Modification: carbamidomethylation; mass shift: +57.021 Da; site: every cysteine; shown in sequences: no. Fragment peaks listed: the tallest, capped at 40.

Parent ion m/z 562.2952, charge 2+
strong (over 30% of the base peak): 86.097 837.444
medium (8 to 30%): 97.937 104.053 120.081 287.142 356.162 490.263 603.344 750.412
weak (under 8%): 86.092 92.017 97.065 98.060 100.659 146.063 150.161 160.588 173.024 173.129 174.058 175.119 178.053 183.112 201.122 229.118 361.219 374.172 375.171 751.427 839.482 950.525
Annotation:
mz,ion
175.119,y1 +R
361.219,y3 +SV
490.263,y4 +E
603.344,y5 +L
750.412,y6 +F
837.444,y7 +S
950.525,y8 +L
174.058,b1 +(+42.01)-M
287.142,b2 +L
374.172,b3 +S
356.162,b3-H2O
146.063,a1
173.129,int. LS-CO
183.112,int. LS-H2O
201.122,int. LS
86.097,immonium L/I
104.053,immonium M
120.081,immonium F
Leading candidate: (+42.01)-MLSFLESVR, probability 99%
Modified residues: acetylation on the N-terminus | Molecular formula: C50H82N12O15S | Monoisotopic mass: 1122.5743 Da | Share of listed intensity explained: 85% | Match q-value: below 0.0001 | Source protein: Uncharacterized protein (NEMVEDRAFT_v1g238338, A7RHN3) | Observed mass: 1122.576 Da | Order not fixed by the main ion series: S7-V8

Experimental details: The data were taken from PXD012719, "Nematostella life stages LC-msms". The analysed material came from Nematostella vectensis. Proteins were subjected to digestion with trypsin. MS2 spectra: HCD, acquired on Q Exactive.